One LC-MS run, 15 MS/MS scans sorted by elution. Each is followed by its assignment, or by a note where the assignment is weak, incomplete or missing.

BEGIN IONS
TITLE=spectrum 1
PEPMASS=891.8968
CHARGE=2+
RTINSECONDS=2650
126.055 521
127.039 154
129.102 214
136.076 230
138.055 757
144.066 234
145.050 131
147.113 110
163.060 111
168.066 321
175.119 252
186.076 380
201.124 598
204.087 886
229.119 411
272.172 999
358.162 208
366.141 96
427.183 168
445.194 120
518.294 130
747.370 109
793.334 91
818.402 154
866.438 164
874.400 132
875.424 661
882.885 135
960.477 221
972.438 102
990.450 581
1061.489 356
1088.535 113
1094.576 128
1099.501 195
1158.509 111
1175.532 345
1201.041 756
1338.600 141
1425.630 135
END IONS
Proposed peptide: SC(cam)EC(cam)SAQGGVSVEQER
ID confidence: strong, 90%
Matched intensity: 6%
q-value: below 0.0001
Peak annotations: 175.119 is y(1), 747.370 is y(6), 960.477 is y(9), 1088.535 is y(10)
Apparently also in the isolation window: DLESYNANGGGGEGGEKK (2+), giving 147.113 is y(1), 229.119 is b(2), 358.162 is b(3), 445.194 is b(4), 518.294 is y(5), 793.334 is b(7), 818.402 is y(9), 875.424 is y(10)

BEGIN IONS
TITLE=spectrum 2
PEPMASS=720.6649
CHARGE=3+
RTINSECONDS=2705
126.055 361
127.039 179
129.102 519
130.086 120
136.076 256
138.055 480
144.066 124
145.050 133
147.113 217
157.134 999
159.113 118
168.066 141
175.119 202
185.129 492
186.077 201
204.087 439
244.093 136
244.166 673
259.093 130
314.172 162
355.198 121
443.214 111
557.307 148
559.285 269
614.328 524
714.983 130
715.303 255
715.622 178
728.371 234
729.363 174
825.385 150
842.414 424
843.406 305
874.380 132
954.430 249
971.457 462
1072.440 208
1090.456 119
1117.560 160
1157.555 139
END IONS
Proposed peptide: AIEESTNEESVENNGGQQPK
ID confidence: very strong, 99%
Matched intensity: 62%
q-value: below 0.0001
Peak annotations: 129.102 is y(1)-H2O, 130.086 is y(1)-NH3, 147.113 is y(1), 157.134 is a(2), 185.129 is b(2), 244.093 is int. NE, 244.166 is y(2), 259.093 is int. EE, 314.172 is b(3), 355.198 is y(3)-NH3, 443.214 is b(4), 557.307 is y(5), 614.328 is y(6), 714.983 is prec-NH3³⁺, 728.371 is y(7), 825.385 is y(8)-NH3, 842.414 is y(8), 874.380 is b(8), 954.430 is y(9)-NH3, 971.457 is y(9), 1072.440 is b(10)-H2O, 1090.456 is b(10), 1157.555 is y(11)

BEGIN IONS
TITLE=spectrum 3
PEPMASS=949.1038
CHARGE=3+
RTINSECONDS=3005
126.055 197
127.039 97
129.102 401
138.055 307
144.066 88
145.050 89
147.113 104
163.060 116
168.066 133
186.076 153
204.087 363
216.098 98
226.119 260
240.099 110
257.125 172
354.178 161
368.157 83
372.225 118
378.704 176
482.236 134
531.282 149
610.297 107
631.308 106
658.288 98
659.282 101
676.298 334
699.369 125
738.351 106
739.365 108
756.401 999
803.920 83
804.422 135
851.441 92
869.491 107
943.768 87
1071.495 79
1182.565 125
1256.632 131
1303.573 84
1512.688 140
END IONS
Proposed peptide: LKENVEGDDSKEEATEADDAPAPESAK
ID confidence: weak, 60%
Peak annotations: 129.102 is y(1)-H2O, 147.113 is y(1), 531.282 is y(5), 699.369 is y(7), 1071.495 is y(11)

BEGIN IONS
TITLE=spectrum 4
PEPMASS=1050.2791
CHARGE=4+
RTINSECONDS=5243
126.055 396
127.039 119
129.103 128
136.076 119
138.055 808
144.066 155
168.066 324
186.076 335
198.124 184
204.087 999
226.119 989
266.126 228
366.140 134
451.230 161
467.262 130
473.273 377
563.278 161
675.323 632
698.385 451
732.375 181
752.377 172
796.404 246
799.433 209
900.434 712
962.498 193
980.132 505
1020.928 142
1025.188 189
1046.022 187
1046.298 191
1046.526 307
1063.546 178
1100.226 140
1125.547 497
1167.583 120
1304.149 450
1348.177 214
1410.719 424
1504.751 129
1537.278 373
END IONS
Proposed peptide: EINLLESKYMELNQLQAGLIDDSLRSVNTEEINFMK
ID confidence: weak, 45%
Peak annotations: 129.103 is y(1)-H2O, 136.076 is Y immonium, 732.375 is b(12)²⁺, 799.433 is b(7), 1025.188 is b(27)³⁺, 1046.022 is prec-NH3⁴⁺, 1125.547 is y(9), 1537.278 is b(27)²⁺

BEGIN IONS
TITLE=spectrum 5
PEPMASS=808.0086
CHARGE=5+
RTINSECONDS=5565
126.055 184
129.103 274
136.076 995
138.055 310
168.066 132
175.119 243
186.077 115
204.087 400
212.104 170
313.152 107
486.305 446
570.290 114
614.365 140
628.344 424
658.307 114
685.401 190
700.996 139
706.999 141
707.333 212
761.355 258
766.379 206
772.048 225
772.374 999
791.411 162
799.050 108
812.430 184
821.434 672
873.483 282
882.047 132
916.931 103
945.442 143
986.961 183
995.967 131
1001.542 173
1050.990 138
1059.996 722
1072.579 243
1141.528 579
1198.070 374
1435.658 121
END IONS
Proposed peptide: ASTPHRPVEC(cam)YHPTGAAGTQYIPNTTGVAQTSAQPTLR
ID confidence: strong, 90%
Matched intensity: 65%
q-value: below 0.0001
Peak annotations: 136.076 is Y immonium, 175.119 is y(1), 212.104 is int. PN, 313.152 is int. PNT, 486.305 is y(4), 570.290 is int. PNTTGV, 614.365 is y(5), 685.401 is y(6), 706.999 is b(20)³⁺, 707.333 is b(20)³⁺ iso1, 761.355 is b(21)³⁺, 799.050 is b(22)³⁺, 812.430 is y(16)-H2O²⁺, 821.434 is y(16)²⁺, 873.483 is y(8), 916.931 is b(17)²⁺, 945.442 is b(18)²⁺, 986.961 is b(19)-H2O²⁺, 995.967 is b(19)²⁺, 1001.542 is y(9), 1050.990 is b(20)-H2O²⁺, 1059.996 is b(20)²⁺, 1072.579 is y(10), 1141.528 is b(21)²⁺, 1198.070 is b(22)²⁺, 1435.658 is b(12)

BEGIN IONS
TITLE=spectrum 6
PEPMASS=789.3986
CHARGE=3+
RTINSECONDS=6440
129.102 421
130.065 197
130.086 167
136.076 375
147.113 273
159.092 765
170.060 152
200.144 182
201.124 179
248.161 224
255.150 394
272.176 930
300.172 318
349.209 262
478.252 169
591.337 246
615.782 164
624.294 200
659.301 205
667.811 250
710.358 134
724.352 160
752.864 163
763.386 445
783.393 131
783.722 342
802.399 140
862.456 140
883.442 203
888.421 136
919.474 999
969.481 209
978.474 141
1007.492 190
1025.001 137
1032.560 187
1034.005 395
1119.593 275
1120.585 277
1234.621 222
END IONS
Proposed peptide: WLETAHGTVHDSIGVGDIETTK
ID confidence: very strong, 99%
Matched intensity: 78%
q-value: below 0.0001
Peak annotations: 129.102 is y(1)-H2O, 130.086 is y(1)-NH3, 147.113 is y(1), 159.092 is W immonium, 201.124 is int. TV, 248.161 is y(2), 272.176 is a(2), 300.172 is b(2), 349.209 is y(3), 478.252 is y(4), 591.337 is y(5), 624.294 is b(11)²⁺, 667.811 is b(12)²⁺, 724.352 is b(13)²⁺, 752.864 is b(14)²⁺, 763.386 is y(7), 783.393 is prec-H2O³⁺, 783.722 is prec-NH3³⁺, 802.399 is b(15)²⁺, 862.456 is y(8), 883.442 is y(17)²⁺, 888.421 is b(17)²⁺, 919.474 is y(9), 969.481 is y(19)²⁺, 1025.001 is y(20)-H2O²⁺, 1032.560 is y(10), 1034.005 is y(20)²⁺, 1119.593 is y(11), 1234.621 is y(12)

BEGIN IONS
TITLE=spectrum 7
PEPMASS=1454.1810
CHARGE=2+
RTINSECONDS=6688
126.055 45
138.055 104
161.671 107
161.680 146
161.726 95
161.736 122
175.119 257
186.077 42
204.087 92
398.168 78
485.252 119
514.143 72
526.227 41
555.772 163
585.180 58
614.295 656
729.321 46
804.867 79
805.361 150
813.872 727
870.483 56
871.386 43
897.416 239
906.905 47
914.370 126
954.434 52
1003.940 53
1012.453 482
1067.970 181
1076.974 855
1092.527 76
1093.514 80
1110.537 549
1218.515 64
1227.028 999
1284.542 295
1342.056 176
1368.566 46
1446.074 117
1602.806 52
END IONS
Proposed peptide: AEQAC(cam)SESVIDDGGTEEEAKEEAAIIR
ID confidence: weak, 60%
Peak annotations: 175.119 is y(1), 1218.515 is b(23)²⁺, 1602.806 is y(15)

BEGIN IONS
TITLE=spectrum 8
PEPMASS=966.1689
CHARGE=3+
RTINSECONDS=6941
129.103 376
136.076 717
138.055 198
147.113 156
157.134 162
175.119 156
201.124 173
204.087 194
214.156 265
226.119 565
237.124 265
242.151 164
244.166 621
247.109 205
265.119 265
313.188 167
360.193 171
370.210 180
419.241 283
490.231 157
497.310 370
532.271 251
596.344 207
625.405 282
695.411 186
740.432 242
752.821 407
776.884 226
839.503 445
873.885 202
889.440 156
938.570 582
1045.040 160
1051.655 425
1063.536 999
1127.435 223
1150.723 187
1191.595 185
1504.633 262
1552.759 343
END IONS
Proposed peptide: YTISASNAHGNDSADIEVIVVDKPGVPK
ID confidence: strong, 90%
Matched intensity: 55%
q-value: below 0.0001
Peak annotations: 129.103 is y(1)-H2O, 136.076 is Y immonium, 147.113 is y(1), 201.124 is int. IS, 237.124 is a(2), 244.166 is y(2), 247.109 is b(2)-H2O, 265.119 is b(2), 360.193 is b(3)-H2O, 497.310 is y(5), 625.405 is y(6), 740.432 is y(7), 752.821 is b(15)²⁺, 839.503 is y(8), 873.885 is b(17)²⁺, 938.570 is y(9), 1051.655 is y(10), 1150.723 is y(11), 1191.595 is b(23)-H2O²⁺, 1504.633 is b(15)

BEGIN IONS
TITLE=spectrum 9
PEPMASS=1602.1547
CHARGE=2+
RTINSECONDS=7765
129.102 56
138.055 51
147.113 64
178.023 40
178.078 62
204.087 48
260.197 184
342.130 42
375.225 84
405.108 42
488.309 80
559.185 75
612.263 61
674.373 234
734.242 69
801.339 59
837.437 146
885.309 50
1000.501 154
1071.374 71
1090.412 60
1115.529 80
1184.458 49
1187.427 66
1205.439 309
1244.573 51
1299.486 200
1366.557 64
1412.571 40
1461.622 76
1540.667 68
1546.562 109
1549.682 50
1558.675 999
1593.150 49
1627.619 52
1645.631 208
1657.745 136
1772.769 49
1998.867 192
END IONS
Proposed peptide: IGDADGTGNC(cam)EDPEDVPGC(cam)EDYYGELDLK
ID confidence: very strong, 99%
Matched intensity: 84%
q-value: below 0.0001
Peak annotations: 129.102 is y(1)-H2O, 147.113 is y(1), 260.197 is y(2), 342.130 is int. EDP, 375.225 is y(3), 405.108 is int. C(cam)ED, 488.309 is y(4), 559.185 is int. PGC(cam)ED, 612.263 is b(7)-H2O, 674.373 is y(6), 801.339 is b(9), 837.437 is y(7), 1000.501 is y(8), 1090.412 is b(11), 1115.529 is y(9), 1187.427 is b(12)-H2O, 1205.439 is b(12), 1244.573 is y(10), 1366.557 is y(24)²⁺, 1461.622 is y(12), 1540.667 is y(13)-H2O, 1546.562 is b(15), 1558.675 is y(13), 1593.150 is prec-H2O²⁺, 1627.619 is b(16)-H2O, 1645.631 is b(16), 1657.745 is y(14), 1772.769 is y(15), 1998.867 is y(17)

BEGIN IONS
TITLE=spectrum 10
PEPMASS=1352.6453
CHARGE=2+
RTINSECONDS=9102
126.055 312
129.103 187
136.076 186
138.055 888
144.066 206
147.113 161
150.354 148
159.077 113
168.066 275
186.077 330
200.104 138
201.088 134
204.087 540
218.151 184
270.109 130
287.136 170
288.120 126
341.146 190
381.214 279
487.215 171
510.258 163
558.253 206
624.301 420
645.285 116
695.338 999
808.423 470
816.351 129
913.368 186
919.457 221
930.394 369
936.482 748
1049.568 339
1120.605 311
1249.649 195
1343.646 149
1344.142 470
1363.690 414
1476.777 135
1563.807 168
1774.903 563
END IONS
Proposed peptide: AESAQASGNNPNSLNEAIQIANEYAK
ID confidence: very strong, 99%
Matched intensity: 77%
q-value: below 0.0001
Peak annotations: 129.103 is y(1)-H2O, 136.076 is Y immonium, 147.113 is y(1), 159.077 is int. SA, 200.104 is int. AQ, 201.088 is b(2), 218.151 is y(2), 270.109 is b(3)-H2O, 287.136 is int. SAQ, 288.120 is b(3), 341.146 is b(4)-H2O, 381.214 is y(3), 487.215 is b(5), 510.258 is y(4), 558.253 is b(6), 624.301 is y(5), 645.285 is b(7), 695.338 is y(6), 808.423 is y(7), 816.351 is b(9), 913.368 is b(10)-NH3, 919.457 is y(8)-NH3, 930.394 is b(10), 936.482 is y(8), 1049.568 is y(9), 1120.605 is y(10), 1249.649 is y(11), 1343.646 is prec-H2O²⁺, 1344.142 is prec-NH3²⁺, 1363.690 is y(12), 1476.777 is y(13), 1563.807 is y(14), 1774.903 is y(16)

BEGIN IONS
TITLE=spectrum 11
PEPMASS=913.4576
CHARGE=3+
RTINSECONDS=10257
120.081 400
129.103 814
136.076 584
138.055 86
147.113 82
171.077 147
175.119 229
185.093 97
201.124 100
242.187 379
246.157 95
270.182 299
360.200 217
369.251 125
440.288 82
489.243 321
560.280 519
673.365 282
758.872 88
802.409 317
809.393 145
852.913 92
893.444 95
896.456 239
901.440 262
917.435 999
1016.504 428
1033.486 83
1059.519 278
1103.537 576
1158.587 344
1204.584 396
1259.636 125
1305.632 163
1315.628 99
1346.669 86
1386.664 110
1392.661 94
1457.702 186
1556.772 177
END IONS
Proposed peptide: KVGTFFTDYVTSSTTSVDELAENAR
ID confidence: very strong, 99%
Matched intensity: 70%
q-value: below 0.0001
Peak annotations: 120.081 is F immonium, 136.076 is Y immonium, 175.119 is y(1), 201.124 is int. VT, 246.157 is y(2), 360.200 is y(3), 489.243 is y(4), 560.280 is y(5), 673.365 is y(6), 758.872 is b(14)-H2O²⁺, 802.409 is y(7), 809.393 is b(15)-H2O²⁺, 852.913 is b(16)-H2O²⁺, 896.456 is b(8), 917.435 is y(8), 1016.504 is y(9), 1033.486 is b(19)²⁺, 1059.519 is b(9), 1103.537 is y(10), 1158.587 is b(10), 1204.584 is y(11), 1259.636 is b(11), 1305.632 is y(12), 1346.669 is b(12), 1392.661 is y(13)

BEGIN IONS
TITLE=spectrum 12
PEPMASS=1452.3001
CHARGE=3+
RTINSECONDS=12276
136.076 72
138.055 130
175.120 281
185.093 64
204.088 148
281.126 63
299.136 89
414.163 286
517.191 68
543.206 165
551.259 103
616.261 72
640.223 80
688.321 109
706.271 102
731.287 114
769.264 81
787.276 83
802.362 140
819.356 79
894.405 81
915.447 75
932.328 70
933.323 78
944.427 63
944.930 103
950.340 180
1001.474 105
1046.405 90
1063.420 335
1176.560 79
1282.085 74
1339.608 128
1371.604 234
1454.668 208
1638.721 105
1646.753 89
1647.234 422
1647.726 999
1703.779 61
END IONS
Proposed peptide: EDPSNDEYLPGC(cam)AMVDSC(cam)SNILTGDQFYNFLNHNFDR
ID confidence: strong, 90%
Matched intensity: 47%
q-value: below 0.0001
Peak annotations: 136.076 is Y immonium, 175.120 is y(1), 281.126 is int. PSN-H2O, 299.136 is int. PSN, 414.163 is int. DPSN, 517.191 is int. PGC(cam)AM, 543.206 is b(5), 551.259 is y(4), 616.261 is int. PGC(cam)AMV, 640.223 is b(6)-H2O, 688.321 is y(5), 706.271 is int. PSNDEY, 769.264 is b(7)-H2O, 787.276 is b(7), 802.362 is y(6), 915.447 is y(7), 932.328 is b(8)-H2O, 944.427 is y(15)²⁺, 944.930 is y(15)²⁺ iso1, 950.340 is b(8), 1046.405 is b(9)-NH3, 1063.420 is b(9), 1176.560 is y(9)

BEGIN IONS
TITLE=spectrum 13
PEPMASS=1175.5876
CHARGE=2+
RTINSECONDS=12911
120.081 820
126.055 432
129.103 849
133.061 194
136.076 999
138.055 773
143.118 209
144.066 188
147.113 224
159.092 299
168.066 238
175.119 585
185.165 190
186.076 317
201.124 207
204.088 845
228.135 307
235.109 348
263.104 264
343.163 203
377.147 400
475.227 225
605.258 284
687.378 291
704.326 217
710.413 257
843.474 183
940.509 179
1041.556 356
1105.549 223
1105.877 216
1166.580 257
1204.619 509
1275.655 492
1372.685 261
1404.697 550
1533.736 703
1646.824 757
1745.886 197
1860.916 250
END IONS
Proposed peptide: DFNLDVLEEAYTTEHWLVR
ID confidence: very strong, 99%
Matched intensity: 60%
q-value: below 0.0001
Peak annotations: 120.081 is F immonium, 136.076 is Y immonium, 159.092 is W immonium, 175.119 is y(1), 228.135 is int. NL, 235.109 is a(2), 263.104 is b(2), 343.163 is int. NLD, 377.147 is b(3), 605.258 is b(5), 704.326 is b(6), 710.413 is y(5), 940.509 is y(7), 1041.556 is y(8), 1166.580 is prec-H2O²⁺, 1204.619 is y(9), 1275.655 is y(10), 1404.697 is y(11), 1533.736 is y(12), 1646.824 is y(13), 1745.886 is y(14), 1860.916 is y(15)

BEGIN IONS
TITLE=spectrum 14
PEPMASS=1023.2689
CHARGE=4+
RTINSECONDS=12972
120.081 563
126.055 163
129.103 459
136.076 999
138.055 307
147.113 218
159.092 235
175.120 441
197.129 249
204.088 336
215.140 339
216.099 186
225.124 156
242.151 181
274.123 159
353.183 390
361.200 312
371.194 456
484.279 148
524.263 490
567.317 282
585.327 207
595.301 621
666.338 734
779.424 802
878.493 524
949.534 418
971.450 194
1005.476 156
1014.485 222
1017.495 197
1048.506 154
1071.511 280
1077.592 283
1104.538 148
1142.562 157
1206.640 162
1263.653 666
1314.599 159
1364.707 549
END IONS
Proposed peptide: ELQITPDGIVGHSVGEIGC(cam)AYADETLTGEQAVLAAYWR
ID confidence: strong, 90%
Matched intensity: 69%
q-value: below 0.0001
Peak annotations: 136.076 is Y immonium, 159.092 is W immonium, 175.120 is y(1), 215.140 is a(2), 225.124 is b(2)-H2O, 242.151 is int. LQ, 353.183 is b(3)-H2O, 361.200 is y(2), 371.194 is b(3), 484.279 is b(4), 524.263 is y(3), 567.317 is b(5)-H2O, 585.327 is b(5), 595.301 is y(4), 666.338 is y(5), 779.424 is y(6), 878.493 is y(7), 949.534 is y(8), 1077.592 is y(9), 1206.640 is y(10), 1263.653 is y(11), 1364.707 is y(12)

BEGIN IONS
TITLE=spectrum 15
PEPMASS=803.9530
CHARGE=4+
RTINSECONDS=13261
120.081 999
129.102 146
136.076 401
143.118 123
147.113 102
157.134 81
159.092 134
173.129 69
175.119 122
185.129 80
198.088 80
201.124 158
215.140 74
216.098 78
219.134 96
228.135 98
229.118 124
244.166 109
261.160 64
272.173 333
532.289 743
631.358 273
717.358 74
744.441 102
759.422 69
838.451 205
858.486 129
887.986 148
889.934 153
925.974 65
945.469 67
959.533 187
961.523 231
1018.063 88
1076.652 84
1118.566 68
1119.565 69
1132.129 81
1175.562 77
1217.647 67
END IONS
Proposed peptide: IDIFYSLVGVALFVASGAIIIDRFQHYGK
ID confidence: strong, 90%
Matched intensity: 57%
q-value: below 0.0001
Peak annotations: 120.081 is F immonium, 129.102 is y(1)-H2O, 136.076 is Y immonium, 147.113 is y(1), 198.088 is int. ASG-H2O, 201.124 is a(2), 216.098 is int. ASG, 228.135 is int. GVA, 229.118 is b(2), 532.289 is int. IDRF, 759.422 is y(13)²⁺, 838.451 is y(15)²⁺, 887.986 is y(16)²⁺, 961.523 is y(17)²⁺, 1018.063 is y(18)²⁺

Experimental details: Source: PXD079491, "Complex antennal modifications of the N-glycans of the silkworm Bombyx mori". This sample is of Bombyx mori origin. Sample conditions: extract: HILIC glycopeptide enrichment, trypsin in-solution digest. The peptides result from digestion with trypsin. Fragment spectra were generated by HCD and measured on Q Exactive HF.